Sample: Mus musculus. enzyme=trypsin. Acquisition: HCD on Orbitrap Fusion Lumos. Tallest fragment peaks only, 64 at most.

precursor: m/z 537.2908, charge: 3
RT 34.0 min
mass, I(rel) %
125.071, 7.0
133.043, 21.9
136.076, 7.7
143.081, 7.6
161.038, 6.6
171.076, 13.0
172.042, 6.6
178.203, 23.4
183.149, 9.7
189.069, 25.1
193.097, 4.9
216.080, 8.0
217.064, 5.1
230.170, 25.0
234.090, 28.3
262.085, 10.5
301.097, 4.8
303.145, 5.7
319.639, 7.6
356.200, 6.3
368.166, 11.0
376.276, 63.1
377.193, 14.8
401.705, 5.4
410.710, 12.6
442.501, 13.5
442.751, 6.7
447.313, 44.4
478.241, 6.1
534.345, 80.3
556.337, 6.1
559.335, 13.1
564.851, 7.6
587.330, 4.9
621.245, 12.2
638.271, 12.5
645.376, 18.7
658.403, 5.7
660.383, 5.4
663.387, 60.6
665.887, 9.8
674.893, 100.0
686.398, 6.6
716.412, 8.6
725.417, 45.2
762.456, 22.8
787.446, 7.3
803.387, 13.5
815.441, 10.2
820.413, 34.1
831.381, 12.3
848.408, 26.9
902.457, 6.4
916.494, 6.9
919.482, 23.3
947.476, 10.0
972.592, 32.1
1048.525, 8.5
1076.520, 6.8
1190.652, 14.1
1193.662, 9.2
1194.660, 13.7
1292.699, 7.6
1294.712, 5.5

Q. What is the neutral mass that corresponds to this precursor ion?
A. 1608.851 Da, which is the difference m/z − 1.00728 multiplied by 3.

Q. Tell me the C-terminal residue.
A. Lysine, symbol K.

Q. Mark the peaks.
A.
133.043	a1
136.076	imm. Y
230.170	cleaved tag
234.090	a2
262.085	b2
301.097	b3-H2O
319.639	b5^2
368.166	b6^2
376.276	y1
377.193	GYR internal
447.313	y2
478.241	TGYR internal
534.345	y3
556.337	y8-NH3^2
564.851	y8^2
621.245	b5-NH3
638.271	b5
645.376	y4-H2O
663.387	y4
665.887	y10-H2O^2
674.893	y10^2
716.412	y11-H2O^2
725.417	y11^2
762.456	y5
820.413	a7
831.381	b7-NH3
848.408	b7
919.482	a8
947.476	b8
972.592	y7
1048.525	a9
1076.520	b9

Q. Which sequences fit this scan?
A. C(cam)TGYRPIVESAK(tmt) [very strong]

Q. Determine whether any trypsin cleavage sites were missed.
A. No missed cleavages.

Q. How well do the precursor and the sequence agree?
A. Calc. m/z 537.2905, error +0.6 ppm.

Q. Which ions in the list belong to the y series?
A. y1, y2, y3, y4, y5, y7, y8, y10 and y11.